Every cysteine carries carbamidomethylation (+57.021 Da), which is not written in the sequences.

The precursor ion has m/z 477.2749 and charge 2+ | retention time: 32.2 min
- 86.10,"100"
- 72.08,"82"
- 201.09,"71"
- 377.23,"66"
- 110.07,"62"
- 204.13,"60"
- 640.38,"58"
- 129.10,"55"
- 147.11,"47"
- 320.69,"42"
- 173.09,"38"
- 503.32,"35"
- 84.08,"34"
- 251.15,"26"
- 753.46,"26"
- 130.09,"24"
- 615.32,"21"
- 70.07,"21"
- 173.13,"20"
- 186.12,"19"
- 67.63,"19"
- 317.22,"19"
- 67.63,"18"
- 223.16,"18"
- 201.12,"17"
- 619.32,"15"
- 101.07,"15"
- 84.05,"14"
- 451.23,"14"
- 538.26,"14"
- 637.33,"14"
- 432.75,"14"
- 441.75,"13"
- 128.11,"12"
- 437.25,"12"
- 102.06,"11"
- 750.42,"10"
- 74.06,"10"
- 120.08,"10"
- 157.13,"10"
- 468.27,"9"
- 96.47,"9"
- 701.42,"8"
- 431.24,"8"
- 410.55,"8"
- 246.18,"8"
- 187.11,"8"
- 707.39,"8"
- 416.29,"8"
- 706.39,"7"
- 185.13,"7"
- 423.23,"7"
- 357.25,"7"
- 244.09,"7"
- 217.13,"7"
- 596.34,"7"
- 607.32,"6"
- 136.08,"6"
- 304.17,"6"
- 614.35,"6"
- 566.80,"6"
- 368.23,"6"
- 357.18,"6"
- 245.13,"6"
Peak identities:
72.08: imm V
84.05: imm E-H2O
84.08: imm K-NH3
86.10: imm L/I
102.06: imm E
110.07: imm H
129.10: y1-H2O
130.09: y1-NH3
147.11: y1
173.09: a2
186.12: y2-H2O
187.11: y2-NH3
201.09: b2
204.13: y2
223.16: int(IH-CO)
251.15: int(IH)
317.22: y3
320.69: y6^2
368.23: y7-H2O^2
377.23: y7^2
416.29: y4
423.23: a4
432.75: y8-H2O^2
437.25: int(IHSV)
441.75: y8^2
451.23: b4
468.27: precursor-H2O^2
503.32: y5
538.26: b5
619.32: b6-H2O
637.33: b6
640.38: y6
750.42: b7
753.46: y7
Plausible peptides: {"AEIHSVIGK": 0.99}
Molecular formula: C42H72N12O13
Calculated monoisotopic mass: 952.5342 Da
Error: +1.1 ppm
Bonds covered: 8 of 8
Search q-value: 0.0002
Protein match: Cytochrome P450 (WBGene00091776, A0A2A6CPK6)
Location: 447-455
Protein's organism: Pristionchus pacificus
Residues whose order the peaks leave open: none

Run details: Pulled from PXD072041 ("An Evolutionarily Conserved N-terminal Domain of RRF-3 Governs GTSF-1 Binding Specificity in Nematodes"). The study covers Caenorhabditis briggsae and Pristionchus pacificus. Sample details: material: whole animals (gravid adults); genotype: wild type; treatment: IgG control (rabbit IgG); time: adult; extract: immunoprecipitation. Peptides were generated by digestion with trypsin. Run on Q Exactive Plus, fragmented with HCD.